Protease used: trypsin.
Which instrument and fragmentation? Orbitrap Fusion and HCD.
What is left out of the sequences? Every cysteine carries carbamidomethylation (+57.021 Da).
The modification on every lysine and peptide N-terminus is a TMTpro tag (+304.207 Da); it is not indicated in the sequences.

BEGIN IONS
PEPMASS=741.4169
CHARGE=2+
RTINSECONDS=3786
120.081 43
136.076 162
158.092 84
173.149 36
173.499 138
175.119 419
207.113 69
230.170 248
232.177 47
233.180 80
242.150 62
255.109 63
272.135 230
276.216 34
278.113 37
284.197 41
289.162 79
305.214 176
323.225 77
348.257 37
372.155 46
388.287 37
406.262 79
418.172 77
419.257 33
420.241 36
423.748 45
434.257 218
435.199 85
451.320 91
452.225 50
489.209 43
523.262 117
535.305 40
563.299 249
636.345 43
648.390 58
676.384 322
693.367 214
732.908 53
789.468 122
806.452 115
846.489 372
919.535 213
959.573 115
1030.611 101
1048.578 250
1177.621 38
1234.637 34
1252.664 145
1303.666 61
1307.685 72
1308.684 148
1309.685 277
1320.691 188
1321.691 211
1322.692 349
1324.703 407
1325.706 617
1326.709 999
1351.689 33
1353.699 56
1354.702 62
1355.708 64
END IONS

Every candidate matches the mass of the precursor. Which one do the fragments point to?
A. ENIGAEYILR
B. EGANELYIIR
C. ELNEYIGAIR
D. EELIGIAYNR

D, which is EELIGIAYNR. Matches (b and y ions) = 3 for A, 3 for B, 3 for C and 16 for D.

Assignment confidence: firm
Matched peaks:
imm. Y: 136.076
y1-NH3: 158.092
y1: 175.119
int GIA: 242.150
y2-NH3: 272.135
int YN: 278.113
int LIG: 284.197
y2: 289.162
tag ion: 305.214
a1: 406.262
b1: 434.257
y3-NH3: 435.199
y3: 452.225
y4: 523.262
a2: 535.305
b2: 563.299
y5: 636.345
a3: 648.390
b3: 676.384
y6: 693.367
p-NH3^2+: 732.908
b4: 789.468
y7: 806.452
b5: 846.489
y8: 919.535
b6: 959.573
b7: 1030.611
y9: 1048.578